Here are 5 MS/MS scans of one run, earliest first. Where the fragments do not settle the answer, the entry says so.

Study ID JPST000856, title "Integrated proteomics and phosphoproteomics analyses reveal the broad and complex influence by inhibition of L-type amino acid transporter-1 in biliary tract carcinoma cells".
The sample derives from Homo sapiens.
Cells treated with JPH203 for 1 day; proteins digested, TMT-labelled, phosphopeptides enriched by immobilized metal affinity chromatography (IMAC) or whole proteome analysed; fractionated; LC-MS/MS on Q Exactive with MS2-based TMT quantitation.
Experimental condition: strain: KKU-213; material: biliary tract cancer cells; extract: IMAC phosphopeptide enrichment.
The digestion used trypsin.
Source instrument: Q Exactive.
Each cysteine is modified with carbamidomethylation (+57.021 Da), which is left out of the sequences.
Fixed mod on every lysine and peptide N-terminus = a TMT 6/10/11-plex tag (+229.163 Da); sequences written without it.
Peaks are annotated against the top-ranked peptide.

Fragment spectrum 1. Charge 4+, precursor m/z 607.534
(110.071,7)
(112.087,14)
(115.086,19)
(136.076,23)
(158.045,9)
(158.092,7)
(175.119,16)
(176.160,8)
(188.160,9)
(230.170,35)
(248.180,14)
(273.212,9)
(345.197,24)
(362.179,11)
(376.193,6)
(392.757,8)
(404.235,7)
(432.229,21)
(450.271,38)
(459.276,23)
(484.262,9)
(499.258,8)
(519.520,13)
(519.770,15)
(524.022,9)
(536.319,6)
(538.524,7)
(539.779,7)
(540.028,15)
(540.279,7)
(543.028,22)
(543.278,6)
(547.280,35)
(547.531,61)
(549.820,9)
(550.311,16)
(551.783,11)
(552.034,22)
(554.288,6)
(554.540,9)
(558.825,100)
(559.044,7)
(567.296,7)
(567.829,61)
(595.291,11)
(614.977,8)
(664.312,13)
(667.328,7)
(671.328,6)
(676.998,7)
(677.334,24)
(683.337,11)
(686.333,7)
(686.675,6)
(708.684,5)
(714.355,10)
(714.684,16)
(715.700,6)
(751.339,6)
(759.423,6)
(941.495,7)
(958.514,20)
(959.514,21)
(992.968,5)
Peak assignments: 175.12: y1 | 345.20: b1 | 432.23: b2 | 595.29: b3 | 664.31: b10²⁺ | 751.34: b18³⁺ | 158.09: y1-NH3 | 404.24: a2 | 567.30: a3 | 112.09: imm(R-NH3) | 136.08: imm(Y) | 230.17: cleaved tag
Suggested sequence: DSYSSSRSDLYSSCDRVGR via the M+1 peak
Est. probability: 60%
Could also be: something else 40%

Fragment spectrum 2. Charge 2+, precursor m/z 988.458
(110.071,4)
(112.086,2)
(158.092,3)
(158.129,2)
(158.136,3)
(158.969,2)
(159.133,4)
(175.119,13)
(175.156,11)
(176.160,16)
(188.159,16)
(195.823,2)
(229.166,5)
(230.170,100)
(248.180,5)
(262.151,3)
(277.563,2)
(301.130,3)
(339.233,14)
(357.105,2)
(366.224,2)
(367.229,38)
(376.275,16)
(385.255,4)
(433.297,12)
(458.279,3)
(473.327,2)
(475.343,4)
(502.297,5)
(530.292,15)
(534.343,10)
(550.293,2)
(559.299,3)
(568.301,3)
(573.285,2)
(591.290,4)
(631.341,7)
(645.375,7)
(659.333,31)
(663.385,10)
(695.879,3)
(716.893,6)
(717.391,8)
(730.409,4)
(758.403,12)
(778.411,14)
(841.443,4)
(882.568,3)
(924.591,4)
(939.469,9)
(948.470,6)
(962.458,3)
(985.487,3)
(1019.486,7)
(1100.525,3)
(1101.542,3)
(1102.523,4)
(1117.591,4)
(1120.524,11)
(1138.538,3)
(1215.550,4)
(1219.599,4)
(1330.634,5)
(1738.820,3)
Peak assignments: 376.28: y1 | 433.30: y2 | 534.34: y3 | 663.39: y4 | 778.41: y5 | 367.23: b1 | 530.29: b2 | 659.33: b3 | 758.40: b4 | 645.38: y4-H2O | 962.46: y7-H3PO4 | 1019.49: y8-H3PO4 | 1120.52: y9-H3PO4 | 1219.60: y10-H3PO4 | 841.44: b5-H2O | 985.49: b7-H3PO4 | 1100.53: b8-H3PO4 | 1215.55: b9-H3PO4 | 339.23: a1 | 502.30: a2 | 631.34: a3 | 730.41: a4 | 939.47: precursor-H3PO4²⁺ | 110.07: imm(H) | 230.17: cleaved tag
Suggested sequence: HYEVTGS[+79.9663]DDETGK
Est. probability: 95%

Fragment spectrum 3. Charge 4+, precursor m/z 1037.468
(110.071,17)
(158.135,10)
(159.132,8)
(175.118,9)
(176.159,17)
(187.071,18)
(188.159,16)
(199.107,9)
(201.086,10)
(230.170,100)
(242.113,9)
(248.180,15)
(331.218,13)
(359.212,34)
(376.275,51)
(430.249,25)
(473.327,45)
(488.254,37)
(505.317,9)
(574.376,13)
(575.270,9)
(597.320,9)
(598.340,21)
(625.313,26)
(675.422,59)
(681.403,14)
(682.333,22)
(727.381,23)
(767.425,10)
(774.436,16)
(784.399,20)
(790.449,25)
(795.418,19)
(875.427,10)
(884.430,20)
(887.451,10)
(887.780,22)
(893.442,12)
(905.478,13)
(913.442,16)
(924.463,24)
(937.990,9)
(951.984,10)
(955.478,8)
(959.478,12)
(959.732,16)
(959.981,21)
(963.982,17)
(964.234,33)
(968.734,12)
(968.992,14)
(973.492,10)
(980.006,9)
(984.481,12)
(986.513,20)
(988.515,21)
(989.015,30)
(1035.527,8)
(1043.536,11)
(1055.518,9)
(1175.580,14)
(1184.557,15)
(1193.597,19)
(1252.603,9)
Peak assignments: 376.28: y1 | 505.32: y2 | 675.42: y4 | 790.45: y5 | 905.48: y6 | 681.40: y8²⁺ | 774.44: y10²⁺ | 359.21: b1 | 488.25: b2 | 625.31: b3 | 682.33: b4 | 795.42: b5 | 924.46: b6 | 937.99: y13-H3PO4²⁺ | 986.51: y14-H3PO4²⁺ | 1043.54: y15-H3PO4²⁺ | 1184.56: y17-H3PO4²⁺ | 1193.60: b9-H3PO4 | 331.22: a1 | 597.32: a3 | 767.43: a5 | 110.07: imm(H) | 230.17: cleaved tag
Suggested sequence: EEHGIELSS[+79.9663]PRHS[+79.9663]DNPS[+79.9663]EEGEVKDDGLEK
Est. probability: 70%
Could also be: EEHGIELS[+79.9663]SPRHS[+79.9663]DNPS[+79.9663]EEGEVKDDGLEK 10%; EEHGIELS[+79.9663]S[+79.9663]PRHSDNPS[+79.9663]EEGEVKDDGLEK 10%
The peaks do not settle the modification site.

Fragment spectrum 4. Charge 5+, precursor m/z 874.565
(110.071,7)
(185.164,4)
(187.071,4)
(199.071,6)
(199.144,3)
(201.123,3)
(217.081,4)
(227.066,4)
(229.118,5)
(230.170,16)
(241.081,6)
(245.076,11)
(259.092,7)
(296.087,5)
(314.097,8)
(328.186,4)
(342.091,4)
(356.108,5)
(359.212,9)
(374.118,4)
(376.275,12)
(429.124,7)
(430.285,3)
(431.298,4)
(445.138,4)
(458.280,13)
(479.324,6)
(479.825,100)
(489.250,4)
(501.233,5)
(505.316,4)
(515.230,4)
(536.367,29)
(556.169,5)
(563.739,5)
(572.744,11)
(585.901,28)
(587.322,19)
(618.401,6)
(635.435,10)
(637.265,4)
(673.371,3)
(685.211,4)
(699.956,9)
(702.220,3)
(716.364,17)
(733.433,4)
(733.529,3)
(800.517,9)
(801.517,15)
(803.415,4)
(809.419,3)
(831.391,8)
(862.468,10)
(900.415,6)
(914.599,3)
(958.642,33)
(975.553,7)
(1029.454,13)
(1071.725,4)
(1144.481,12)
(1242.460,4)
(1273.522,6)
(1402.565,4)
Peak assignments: 376.28: y1 | 733.53: y2 | 431.30: y3²⁺ | 958.64: y4 | 479.83: y4²⁺ | 1071.73: y5 | 536.37: y5²⁺ | 585.90: y6²⁺ | 635.44: y7²⁺ | 699.96: y8²⁺ | 359.21: b1 | 458.28: b2 | 587.32: b3 | 716.36: b4 | 831.39: b5 | 1242.46: b8 | 900.42: b6-H3PO4 | 1029.45: b7-H3PO4 | 1144.48: b8-H3PO4 | 1273.52: b9-H3PO4 | 1402.57: b10-H3PO4 | 430.29: a2 | 187.07: internal GE | 199.14: internal VV | 201.12: internal VE-CO | 217.08: internal ED-CO | 227.07: internal ED-H2O | 229.12: internal VE | 241.08: internal EE-H2O | 245.08: internal ED | 259.09: internal EE | 328.19: internal EVV | 356.11: internal EED-H2O | 374.12: internal EED | 230.17: cleaved tag
Suggested sequence: EVEEDS[+79.9663]EDEEMS[+79.9663]EDEEDDS[+79.9663]SGEEVVIPQKK
Est. probability: 40%
Could also be: EVEEDS[+79.9663]EDEEMS[+79.9663]EDEEDDSS[+79.9663]GEEVVIPQKK 35%; EVEEDS[+79.9663]EDEEMSEDEEDDS[+79.9663]S[+79.9663]GEEVVIPQKK 25%
The peaks do not settle the modification site.

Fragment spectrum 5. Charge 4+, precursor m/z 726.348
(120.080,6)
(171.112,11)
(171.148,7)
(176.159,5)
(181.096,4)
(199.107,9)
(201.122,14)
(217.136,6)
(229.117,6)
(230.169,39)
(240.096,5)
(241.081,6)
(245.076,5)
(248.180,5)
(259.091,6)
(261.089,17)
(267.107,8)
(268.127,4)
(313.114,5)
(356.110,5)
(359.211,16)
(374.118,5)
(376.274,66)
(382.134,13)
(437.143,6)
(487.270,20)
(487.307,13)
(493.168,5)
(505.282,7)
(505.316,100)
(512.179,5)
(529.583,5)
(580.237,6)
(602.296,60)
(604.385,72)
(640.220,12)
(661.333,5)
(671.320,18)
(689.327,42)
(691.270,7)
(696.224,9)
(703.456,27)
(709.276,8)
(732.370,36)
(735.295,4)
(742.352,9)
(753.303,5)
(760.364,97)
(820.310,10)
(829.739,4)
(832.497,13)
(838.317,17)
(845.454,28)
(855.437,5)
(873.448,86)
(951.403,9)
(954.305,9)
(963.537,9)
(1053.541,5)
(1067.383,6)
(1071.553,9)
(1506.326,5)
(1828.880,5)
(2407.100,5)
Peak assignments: 376.27: y1 | 505.32: y2 | 604.39: y3 | 703.46: y4 | 832.50: y5 | 963.54: y6 | 359.21: b1 | 487.27: b2 | 602.30: b3 | 487.31: y2-H2O | 671.32: b4-H3PO4 | 742.35: b5-H3PO4 | 855.44: b6-H3PO4 | 1053.54: b8-H3PO4 | 171.11: internal PT-CO | 181.10: internal PT-H2O | 199.11: internal PT | 201.12: internal EV-CO | 229.12: internal EV | 241.08: internal EE-H2O | 245.08: internal DE | 259.09: internal EE | 261.09: internal ME | 356.11: internal DEE-H2O | 374.12: internal DEE | 230.17: cleaved tag
Suggested sequence: EQN[+0.9840]S[+79.9663]ALPTSSQDEELMEVVEK
Est. probability: 90%